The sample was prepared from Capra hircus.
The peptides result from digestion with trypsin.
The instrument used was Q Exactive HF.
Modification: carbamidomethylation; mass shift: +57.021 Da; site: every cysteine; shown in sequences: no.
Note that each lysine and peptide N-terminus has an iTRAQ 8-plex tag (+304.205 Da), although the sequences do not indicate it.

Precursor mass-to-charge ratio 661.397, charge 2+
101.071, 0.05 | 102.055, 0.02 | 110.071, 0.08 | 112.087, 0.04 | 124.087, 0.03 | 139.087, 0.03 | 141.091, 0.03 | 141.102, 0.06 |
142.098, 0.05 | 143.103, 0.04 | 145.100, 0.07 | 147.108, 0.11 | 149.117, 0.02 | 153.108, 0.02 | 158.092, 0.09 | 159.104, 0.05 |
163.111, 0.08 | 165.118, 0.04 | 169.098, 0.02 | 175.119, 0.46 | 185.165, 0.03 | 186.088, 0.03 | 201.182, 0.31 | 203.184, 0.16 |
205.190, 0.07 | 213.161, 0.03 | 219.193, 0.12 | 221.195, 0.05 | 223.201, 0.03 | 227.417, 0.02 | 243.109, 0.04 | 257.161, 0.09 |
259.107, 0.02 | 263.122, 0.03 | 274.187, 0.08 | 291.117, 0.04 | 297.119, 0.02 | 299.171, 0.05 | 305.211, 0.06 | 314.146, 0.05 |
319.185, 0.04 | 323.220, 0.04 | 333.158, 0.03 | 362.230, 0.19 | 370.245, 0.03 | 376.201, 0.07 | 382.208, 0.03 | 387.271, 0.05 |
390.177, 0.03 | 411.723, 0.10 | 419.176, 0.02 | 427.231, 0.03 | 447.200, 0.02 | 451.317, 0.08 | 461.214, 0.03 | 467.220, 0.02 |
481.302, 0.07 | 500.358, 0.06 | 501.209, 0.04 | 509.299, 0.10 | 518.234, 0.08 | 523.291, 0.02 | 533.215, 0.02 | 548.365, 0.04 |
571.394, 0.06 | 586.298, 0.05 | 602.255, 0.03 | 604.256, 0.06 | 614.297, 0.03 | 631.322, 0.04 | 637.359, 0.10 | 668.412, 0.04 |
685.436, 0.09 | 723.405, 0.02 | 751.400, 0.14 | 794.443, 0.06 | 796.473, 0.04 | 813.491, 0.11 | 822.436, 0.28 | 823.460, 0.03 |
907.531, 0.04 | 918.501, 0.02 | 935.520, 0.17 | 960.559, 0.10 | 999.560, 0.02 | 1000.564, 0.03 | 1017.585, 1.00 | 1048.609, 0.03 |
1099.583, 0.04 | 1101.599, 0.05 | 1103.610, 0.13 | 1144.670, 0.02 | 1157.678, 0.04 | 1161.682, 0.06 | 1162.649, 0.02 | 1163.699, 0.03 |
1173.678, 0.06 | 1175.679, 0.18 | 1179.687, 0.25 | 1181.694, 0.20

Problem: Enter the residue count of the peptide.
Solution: It has 9 residues.

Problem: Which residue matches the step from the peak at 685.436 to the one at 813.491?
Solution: Taking the difference yields 128.055, in agreement with glutamine (Q), residue mass 128.059.

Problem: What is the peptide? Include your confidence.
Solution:
  GFQNALIVR: 99%

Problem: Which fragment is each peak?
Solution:
175.119 y1
822.436 b5
362.230 b1
935.520 b6
751.400 b4
813.491 y7
637.359 b3
960.559 y8
509.299 b2
158.092 y1-NH3
257.161 y2-NH3
685.436 y6
274.187 y2
481.302 a2
571.394 y5
305.211 tag ion
794.443 a5
500.358 y4
314.146 QNA internal
101.071 Imm-Q
387.271 y3
299.171 NAL internal
796.473 y7-NH3
112.087 Imm-R-NH3
668.412 y6-NH3
907.531 a6
390.177 FQN internal
370.245 y3-NH3
461.214 FQNA internal
1048.609 b7
427.231 QNAL internal
918.501 b6-NH3
723.405 a4

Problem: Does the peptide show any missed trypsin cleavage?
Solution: No missed cleavages.

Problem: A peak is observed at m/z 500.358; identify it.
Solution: The identity of the m/z 500.358 peak is y4: the last 4 residues (LIVR), charge 1+.